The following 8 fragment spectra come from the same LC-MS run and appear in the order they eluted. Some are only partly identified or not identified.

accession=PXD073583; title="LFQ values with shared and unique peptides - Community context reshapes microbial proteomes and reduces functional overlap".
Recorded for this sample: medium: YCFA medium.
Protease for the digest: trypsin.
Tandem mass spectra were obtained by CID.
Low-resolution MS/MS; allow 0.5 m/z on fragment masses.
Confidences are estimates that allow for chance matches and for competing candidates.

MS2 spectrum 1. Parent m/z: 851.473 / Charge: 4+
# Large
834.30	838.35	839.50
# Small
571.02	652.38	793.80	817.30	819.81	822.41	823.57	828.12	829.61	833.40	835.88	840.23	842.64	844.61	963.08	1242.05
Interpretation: not identified

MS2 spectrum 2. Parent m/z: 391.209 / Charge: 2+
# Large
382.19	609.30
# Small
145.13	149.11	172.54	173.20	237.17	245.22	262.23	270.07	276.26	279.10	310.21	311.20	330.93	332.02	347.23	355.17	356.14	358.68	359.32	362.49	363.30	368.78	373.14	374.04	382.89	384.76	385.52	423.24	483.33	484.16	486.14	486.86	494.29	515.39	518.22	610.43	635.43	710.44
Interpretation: ATDAIYK [fairly high, 95%]
Share of listed intensity explained: 62%
Bond coverage: 5 of 6
Protein match: Maltose alpha-D-glucosyltransferase/ alpha-amylase (SAMN02745229_03003, A0A1M6AQN2)
Protein positions: 487-493
Labelled peaks: 382.19 = p-H2O++; 609.30 = y5+; 173.20 = b2+; 710.44 = y6+; 145.13 = a2+; 310.21 = y2+; 610.43 = y5+ isotope; 635.43 = b6+; 494.29 = y4+

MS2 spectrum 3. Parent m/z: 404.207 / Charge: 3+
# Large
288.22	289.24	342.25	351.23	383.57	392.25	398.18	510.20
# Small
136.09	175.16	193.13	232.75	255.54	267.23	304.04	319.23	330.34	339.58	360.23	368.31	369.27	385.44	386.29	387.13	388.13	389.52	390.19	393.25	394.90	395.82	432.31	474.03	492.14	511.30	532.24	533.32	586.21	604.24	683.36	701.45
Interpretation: MFASGLAFNPR [low, 40%]
Labelled peaks: 398.18 = p-H2O+++; 386.29 = y3+; 339.58 = b7++; 533.32 = y4+; 604.24 = y5+; 175.16 = y1+; 369.27 = y3-NH3+; 267.23 = y4++; 368.31 = y3-H2O+

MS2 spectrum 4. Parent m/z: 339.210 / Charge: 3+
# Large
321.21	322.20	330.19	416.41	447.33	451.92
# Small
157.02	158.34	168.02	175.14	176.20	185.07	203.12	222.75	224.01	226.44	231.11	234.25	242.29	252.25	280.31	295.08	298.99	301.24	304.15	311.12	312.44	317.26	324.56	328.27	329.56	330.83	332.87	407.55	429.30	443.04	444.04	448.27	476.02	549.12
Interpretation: IANKLDTLK [medium, 75%]
Labelled peaks: 451.92 = y8++; 416.41 = y7++; 157.02 = a2+; 185.07 = b2+

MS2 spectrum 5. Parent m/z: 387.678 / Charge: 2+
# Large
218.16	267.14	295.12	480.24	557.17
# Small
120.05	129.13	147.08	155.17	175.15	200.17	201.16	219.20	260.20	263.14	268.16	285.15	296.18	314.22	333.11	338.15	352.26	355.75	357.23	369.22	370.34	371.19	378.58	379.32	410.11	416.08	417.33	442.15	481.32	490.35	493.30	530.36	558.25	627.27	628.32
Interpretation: not identified

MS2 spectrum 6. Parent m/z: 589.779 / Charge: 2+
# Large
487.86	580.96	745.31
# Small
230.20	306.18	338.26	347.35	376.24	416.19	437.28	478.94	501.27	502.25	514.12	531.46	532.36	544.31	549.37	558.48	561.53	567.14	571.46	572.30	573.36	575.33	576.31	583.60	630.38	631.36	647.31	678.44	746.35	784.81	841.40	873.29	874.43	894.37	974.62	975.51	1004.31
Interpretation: unknown

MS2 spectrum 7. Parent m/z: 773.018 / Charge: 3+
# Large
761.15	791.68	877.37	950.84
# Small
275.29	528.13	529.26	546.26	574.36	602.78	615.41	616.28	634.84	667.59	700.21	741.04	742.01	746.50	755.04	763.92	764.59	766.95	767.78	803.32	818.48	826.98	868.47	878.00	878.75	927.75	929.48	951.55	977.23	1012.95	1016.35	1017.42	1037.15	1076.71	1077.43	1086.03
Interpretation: EDATFTATFEKEEDEEVAGAK [high, 99%]
Share of listed intensity explained: 45%
Bond coverage: 12 of 20
Protein match: Listeria/Bacterioides repeat-containing protein (SAMN02745229_03511, A0A1M6DFM6)
Protein positions: 315-335
Labelled peaks: 877.37 = y16++; 950.84 = y17++; 791.68 = y14++; 1012.95 = b18-H2O++; 741.04 = y13++; 1076.71 = y10+; 1037.15 = y19++; 826.98 = y15++; 602.78 = y11++; 528.13 = y14+++; 574.36 = y6+; 818.48 = y8+; 667.59 = y12++; 546.26 = b5-H2O+; 275.29 = y3+; 868.47 = y16-H2O++; 929.48 = y9-H2O+

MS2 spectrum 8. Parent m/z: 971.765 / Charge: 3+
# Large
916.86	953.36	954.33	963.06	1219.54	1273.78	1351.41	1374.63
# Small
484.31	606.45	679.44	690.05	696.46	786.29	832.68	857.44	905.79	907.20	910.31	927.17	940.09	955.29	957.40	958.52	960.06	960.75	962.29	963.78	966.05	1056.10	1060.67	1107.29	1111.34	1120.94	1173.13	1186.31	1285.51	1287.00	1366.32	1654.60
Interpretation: no reliable match